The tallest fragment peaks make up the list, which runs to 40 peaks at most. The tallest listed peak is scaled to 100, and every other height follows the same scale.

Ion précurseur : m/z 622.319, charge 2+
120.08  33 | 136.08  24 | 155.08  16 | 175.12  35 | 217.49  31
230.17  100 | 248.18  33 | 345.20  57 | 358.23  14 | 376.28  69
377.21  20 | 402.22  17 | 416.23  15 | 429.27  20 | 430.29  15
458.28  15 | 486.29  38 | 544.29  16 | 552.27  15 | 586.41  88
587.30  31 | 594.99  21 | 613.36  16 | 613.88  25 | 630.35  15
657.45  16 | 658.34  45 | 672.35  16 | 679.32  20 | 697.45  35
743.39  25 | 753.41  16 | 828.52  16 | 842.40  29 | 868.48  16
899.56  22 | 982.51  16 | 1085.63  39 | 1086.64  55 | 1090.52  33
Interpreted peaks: 175.12 (y1), 402.22 (b2), 679.32 (b4), 842.40 (b5), 136.08 (imm Y), 230.17 (cleaved tag)
Proposed sequence: (+229.16)-GDNYYLNR (confidence 0.90)
Modified residues: a TMT 6/10/11-plex tag on the N-terminus
Chemical formula: C52[13C]4H83N14[15N]O17
Calculated mass: 1242.6196 Da
Backbone bonds with an ion: 4 of 7
Source protein: Phenylalanine--tRNA ligase, mitochondrial (Fars2, Q6AYQ3)
Species: Rattus norvegicus
Observed mass: 1242.623 Da
Probable second peptide in the scan: (+229.16)-DAGNAPLK(+229.16)/2 at m/z 622.38, with 376.28 (y1), 416.23 (b2), 586.41 (y3), 587.30 (b4), 657.45 (y4), 658.34 (b5), 868.48 (b7), 899.56 (y7)

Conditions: The sample material stems from Rattus norvegicus. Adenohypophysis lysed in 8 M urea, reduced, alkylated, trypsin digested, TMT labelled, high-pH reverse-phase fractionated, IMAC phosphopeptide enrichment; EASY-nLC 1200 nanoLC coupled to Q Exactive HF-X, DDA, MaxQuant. Sample conditions: material: adenohypophysis; multiplexed conditions: negative control and GnRH (gonadorelin) treated. The proteins had been digested by trypsin. Fragmentation was done with HCD.